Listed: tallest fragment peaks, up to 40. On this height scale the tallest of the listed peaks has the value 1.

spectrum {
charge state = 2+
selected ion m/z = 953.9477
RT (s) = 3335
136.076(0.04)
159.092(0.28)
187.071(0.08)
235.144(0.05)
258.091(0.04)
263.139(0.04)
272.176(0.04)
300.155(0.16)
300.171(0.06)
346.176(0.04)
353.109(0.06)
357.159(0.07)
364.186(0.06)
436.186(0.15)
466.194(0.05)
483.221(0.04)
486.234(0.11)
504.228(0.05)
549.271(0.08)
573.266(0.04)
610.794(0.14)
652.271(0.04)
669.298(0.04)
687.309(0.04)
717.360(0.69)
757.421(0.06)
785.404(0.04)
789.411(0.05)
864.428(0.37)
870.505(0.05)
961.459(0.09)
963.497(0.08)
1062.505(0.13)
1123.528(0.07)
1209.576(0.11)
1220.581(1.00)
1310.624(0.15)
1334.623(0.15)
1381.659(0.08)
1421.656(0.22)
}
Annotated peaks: y3 436.186 | y4 549.271 | y6 717.360 | y7 864.428 | y8 963.497 | y9 1123.528 | y10 1220.581 | y10(2+) 610.794 | y11 1334.623 | y12 1421.656 | b2 187.071 | b3 300.155 | b4 486.234 | b5 573.266 | b6 687.309 | b6-H2O 669.298 | internal PC[+57.0215] 258.091 | internal IW-CO 272.176 | internal IW 300.171 | internal PC[+57.0215]V 357.159 | internal PC[+57.0215]VF 504.228 | imm W 159.092
Proposed peptide: GEIWSNPC[+57.0215]VFPALC[+57.0215]EK (prob. 0.99)
Modified residues: carbamidomethylation on C8 and carbamidomethylation on C14
Error: +2.9 ppm
From protein: D-alanine--D-alanine ligase (ddl, P73632)
Taxon: Synechocystis sp.
Measured neutral mass: 1905.881 Da
Order not shown by the fragments: G1-E2, P11-A12, C14-K16
Apparently also in the isolation window: YVTYATFTGDASVLEDR, charge 2, m/z 954.46; its peaks: b2 263.139 | b3 364.186 | y7 789.411 | y9 961.459 | y10 1062.505 | y11 1209.576 | y12 1310.624 | y13 1381.659

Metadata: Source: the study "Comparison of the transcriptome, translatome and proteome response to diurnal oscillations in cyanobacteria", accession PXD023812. Sample origin: Synechocystis sp. PCC 6803 substr. GT-I. The proteins underwent trypsin digestion. Instrument = Q Exactive HF; fragmentation = HCD.